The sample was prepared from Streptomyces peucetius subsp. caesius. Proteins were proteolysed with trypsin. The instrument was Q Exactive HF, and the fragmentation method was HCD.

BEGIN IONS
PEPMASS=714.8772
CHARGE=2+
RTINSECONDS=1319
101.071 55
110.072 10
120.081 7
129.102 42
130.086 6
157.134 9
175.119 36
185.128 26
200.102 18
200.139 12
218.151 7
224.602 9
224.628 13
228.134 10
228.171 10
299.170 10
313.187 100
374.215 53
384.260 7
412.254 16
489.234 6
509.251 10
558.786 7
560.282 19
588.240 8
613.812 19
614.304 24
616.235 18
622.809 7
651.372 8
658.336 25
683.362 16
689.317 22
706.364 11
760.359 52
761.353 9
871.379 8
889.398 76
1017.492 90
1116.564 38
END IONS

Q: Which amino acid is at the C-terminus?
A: The residue is arginine (R).

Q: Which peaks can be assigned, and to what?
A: y1+ (175.119), y3+ (374.215), y4+ (489.234), y5+ (560.282), y6+ (689.317), y7+ (760.359), y8+ (889.398), y9+ (1017.492), y9++ (509.251), y10+ (1116.564), y10++ (558.786), y11++ (622.809), y12++ (658.336), b2+ (185.128), b3+ (313.187), b4+ (412.254), y8-H2O+ (871.379), y11-H2O++ (613.812), y11-NH3++ (614.304), a2+ (157.134), a4+ (384.260), parent-NH3++ (706.364), internal AQ (200.102), internal QV-CO (200.139), internal QV (228.134), internal VK (228.171), internal AQV (299.170), imm(Q) (101.071)

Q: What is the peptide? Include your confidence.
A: IAQVKEAEADAQR
Match confidence: 99%

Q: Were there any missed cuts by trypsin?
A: 1, on the C-terminal side of K5.